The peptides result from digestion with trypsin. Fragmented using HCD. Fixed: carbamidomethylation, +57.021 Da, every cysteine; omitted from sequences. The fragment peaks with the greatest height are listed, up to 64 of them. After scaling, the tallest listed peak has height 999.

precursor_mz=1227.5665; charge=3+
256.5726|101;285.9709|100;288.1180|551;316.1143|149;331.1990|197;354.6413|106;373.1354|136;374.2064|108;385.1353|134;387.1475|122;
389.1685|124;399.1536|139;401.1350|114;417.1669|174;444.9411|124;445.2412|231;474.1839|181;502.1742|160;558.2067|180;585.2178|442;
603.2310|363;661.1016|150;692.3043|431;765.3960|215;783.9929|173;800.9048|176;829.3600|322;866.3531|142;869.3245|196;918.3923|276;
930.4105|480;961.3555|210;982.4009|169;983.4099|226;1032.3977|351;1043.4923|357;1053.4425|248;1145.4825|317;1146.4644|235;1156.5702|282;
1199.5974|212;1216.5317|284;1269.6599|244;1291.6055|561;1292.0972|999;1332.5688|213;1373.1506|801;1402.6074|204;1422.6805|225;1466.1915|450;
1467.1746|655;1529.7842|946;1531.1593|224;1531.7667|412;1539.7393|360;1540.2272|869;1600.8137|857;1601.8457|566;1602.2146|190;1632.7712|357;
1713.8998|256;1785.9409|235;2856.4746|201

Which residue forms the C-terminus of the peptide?
K, that is, lysine.

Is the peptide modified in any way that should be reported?
None.

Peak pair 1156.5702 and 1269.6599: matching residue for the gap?
Difference 113.0897, in line with leucine or isoleucine (L/I) (residue mass 113.0841).

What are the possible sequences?
TDAEGEFSVYGEEDETHAIAPYLLITHSCNPSK
Confidence: almost certain

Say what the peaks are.
- 288.1180: b3
- 316.1143: internal-DAE
- 331.1990: y3
- 373.1354: internal-DAEG
- 374.2064: internal-PYL
- 389.1685: a4
- 399.1536: b4-18
- 417.1669: b4
- 445.2412: y4
- 474.1839: b5
- 585.2178: b6-18
- 603.2310: b6
- 692.3043: y6
- 765.3960: y13^2
- 800.9048: y14^2
- 829.3600: y7
- 918.3923: b9-18
- 930.4105: y8
- 1043.4923: y9
- 1156.5702: y10
- 1269.6599: y11
- 1291.6055: y23^2
- 1292.0972: y23^2+i
- 1373.1506: y24^2
- 1422.6805: y25^2
- 1466.1915: y26^2
- 1529.7842: y13
- 1539.7393: y27^2
- 1600.8137: y14
- 1632.7712: y29^2
- 1713.8998: y15